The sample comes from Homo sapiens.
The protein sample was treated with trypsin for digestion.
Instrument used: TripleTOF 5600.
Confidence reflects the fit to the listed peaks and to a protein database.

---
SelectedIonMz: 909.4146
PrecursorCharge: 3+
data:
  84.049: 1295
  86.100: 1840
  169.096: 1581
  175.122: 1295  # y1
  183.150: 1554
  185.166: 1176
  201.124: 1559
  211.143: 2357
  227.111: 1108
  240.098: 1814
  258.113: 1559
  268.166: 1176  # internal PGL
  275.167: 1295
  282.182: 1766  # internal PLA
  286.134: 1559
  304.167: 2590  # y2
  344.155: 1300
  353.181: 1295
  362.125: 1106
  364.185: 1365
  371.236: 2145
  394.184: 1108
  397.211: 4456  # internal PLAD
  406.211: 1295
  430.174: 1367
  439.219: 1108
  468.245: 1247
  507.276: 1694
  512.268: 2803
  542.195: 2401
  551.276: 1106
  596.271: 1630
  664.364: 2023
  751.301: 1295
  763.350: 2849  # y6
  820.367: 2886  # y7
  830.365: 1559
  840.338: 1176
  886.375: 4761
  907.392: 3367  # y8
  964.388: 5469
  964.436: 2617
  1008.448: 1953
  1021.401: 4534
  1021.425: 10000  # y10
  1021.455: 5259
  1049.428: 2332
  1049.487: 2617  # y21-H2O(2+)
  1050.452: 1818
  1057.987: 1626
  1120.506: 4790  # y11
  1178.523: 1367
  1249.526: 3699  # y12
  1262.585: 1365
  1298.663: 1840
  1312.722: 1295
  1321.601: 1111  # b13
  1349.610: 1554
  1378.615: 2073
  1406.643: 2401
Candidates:
#1 DVPLADPGLDNDVGVEVGGSGGC[Carbamidomethyl]LEER, probability 0.90
PTMs: carbamidomethylation on C23 | Calculated mass: 2725.2501 Da | Error: -10.3 ppm | Intensity explained: 32% | Bonds covered: 9 of 26 | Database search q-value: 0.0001 | Organism: Homo sapiens | Residues whose order the peaks leave open: D1-V13, G14-V15, G22-E25